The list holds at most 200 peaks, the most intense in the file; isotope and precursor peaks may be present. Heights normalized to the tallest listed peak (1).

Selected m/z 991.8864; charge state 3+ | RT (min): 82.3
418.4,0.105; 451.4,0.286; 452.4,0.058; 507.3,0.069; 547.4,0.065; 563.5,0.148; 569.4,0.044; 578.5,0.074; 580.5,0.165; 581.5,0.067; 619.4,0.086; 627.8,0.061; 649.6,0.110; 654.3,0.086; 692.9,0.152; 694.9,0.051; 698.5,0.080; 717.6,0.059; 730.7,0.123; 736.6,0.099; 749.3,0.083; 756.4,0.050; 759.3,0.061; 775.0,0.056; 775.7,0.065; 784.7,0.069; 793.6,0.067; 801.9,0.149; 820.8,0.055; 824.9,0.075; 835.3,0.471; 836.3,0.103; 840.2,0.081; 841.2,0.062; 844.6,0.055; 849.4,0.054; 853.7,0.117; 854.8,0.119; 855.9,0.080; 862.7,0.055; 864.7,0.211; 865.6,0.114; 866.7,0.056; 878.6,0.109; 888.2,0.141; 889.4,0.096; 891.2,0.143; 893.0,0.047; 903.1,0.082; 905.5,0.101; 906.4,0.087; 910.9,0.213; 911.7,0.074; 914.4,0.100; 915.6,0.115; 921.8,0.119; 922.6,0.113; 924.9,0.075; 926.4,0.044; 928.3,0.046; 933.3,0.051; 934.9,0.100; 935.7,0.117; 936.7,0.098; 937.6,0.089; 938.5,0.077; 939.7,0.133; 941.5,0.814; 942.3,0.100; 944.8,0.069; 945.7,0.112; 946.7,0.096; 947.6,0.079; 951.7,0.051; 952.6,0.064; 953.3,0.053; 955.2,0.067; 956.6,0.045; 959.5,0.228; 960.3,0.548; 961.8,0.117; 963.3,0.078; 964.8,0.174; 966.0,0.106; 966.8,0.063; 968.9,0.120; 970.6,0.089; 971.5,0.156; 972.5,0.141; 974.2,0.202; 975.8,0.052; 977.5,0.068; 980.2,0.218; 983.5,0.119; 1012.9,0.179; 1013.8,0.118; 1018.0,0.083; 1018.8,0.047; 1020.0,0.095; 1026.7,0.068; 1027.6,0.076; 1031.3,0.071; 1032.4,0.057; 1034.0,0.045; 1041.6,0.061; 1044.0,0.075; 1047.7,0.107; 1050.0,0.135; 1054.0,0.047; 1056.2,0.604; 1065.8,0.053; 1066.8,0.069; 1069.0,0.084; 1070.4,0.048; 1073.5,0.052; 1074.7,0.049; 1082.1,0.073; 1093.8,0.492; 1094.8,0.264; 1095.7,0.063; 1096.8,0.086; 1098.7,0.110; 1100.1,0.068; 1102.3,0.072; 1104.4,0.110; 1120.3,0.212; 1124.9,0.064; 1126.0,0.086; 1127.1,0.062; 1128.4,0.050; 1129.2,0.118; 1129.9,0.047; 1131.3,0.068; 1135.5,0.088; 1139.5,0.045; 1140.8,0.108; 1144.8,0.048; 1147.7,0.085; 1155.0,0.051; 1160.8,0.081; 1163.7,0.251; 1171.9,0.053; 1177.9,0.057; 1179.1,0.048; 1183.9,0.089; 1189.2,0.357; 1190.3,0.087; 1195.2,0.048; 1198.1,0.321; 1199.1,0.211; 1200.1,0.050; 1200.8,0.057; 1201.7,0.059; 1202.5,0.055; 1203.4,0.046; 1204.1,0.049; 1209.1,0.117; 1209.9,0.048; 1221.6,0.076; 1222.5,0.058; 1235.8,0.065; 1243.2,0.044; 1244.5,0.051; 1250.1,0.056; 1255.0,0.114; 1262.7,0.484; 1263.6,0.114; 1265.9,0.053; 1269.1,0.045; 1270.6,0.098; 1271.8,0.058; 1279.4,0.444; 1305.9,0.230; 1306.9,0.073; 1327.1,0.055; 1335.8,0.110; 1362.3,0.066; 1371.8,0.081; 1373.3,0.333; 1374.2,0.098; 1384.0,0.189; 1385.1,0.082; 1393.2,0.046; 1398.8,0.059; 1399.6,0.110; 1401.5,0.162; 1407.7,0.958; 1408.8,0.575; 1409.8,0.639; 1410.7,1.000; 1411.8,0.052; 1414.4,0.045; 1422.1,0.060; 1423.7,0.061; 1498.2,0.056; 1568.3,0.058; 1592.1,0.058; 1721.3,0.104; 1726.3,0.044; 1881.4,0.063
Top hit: (tmtpro)-LC(cam)ASGAGATPDTAIEEIK(tmtpro)EK(tmtpro), probability 0.99
Modified residues: a TMTpro tag on the N-terminus, carbamidomethylation on C2, a TMTpro tag on K18 and a TMTpro tag on K20
Theoretical neutral mass: 2972.6310 Da
Precursor error: +2.1 ppm
Share of listed intensity explained: 22%
Bonds covered: 16 of 19
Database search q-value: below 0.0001
Species: Homo sapiens
Stretches of unproven order: A8-T9, P10-D11, T12-A13
Peak assignments: y(11)++ 941.5, b(9) 1093.8, y(9)++ 835.3, b(18)++ 1198.1, y(1) 451.4, b(9) isotope 1094.8, b(11) 1305.9, b(6) 864.7, y(6) 1384.0, y(3) 1012.9, y(2) 580.5, y(2)-NH3 or y(4)++ 563.5, b(13)-H2O++ 730.7, b(7) 921.8, y(3) isotope 1013.8, y(5) 1255.0, b(6) isotope 865.6, b(3) 649.6, b(1) 418.4, b(4) 736.6, y(4) 1126.0, y(7)++ 749.3, y(6) isotope 1385.1, b(2) 578.5, b(11) isotope 1306.9, b(5) 793.6, y(2) isotope 581.5, y(11) 1881.4, y(4) isotope 1127.1, y(1) isotope 452.4

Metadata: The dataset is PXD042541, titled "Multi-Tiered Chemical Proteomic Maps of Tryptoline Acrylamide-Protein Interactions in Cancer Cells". Material from Homo sapiens was analysed. Recorded for this sample: strain: Ramos; material: cells. Proteolytic enzyme: trypsin. The fragmentation method was CID. MS2 resolution: low (0.5 m/z tolerance).